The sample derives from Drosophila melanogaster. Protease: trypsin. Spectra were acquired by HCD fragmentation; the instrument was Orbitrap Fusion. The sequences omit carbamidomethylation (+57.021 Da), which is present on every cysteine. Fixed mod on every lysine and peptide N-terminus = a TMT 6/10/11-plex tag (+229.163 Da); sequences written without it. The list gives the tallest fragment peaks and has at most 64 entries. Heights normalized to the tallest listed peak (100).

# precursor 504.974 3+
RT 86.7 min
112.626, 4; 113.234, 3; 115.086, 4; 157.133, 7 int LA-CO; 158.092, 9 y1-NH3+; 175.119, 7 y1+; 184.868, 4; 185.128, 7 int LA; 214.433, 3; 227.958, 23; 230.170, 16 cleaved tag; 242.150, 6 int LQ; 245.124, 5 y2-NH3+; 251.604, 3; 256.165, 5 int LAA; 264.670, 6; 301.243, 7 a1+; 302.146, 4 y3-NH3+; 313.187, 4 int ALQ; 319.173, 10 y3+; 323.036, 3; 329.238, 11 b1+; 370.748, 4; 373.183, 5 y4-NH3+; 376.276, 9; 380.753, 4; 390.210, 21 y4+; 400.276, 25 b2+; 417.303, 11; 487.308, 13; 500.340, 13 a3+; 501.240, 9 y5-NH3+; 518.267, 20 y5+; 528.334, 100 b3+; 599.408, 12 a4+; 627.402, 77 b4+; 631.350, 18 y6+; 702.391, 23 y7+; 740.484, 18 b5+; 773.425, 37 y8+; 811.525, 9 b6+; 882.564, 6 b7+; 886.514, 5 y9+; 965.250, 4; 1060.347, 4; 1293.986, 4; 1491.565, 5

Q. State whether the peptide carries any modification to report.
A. No, there is none to report.

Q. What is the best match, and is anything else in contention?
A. VAQVLAALQAGSR
Assignment confidence: 99%
Other contenders: none

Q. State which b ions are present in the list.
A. b1, b2, b3, b4, b5, b6 and b7.

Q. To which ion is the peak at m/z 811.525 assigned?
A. The ion b6+ gives the peak at m/z 811.525; it corresponds to the first 6 residues (VAQVLA), charge 1+.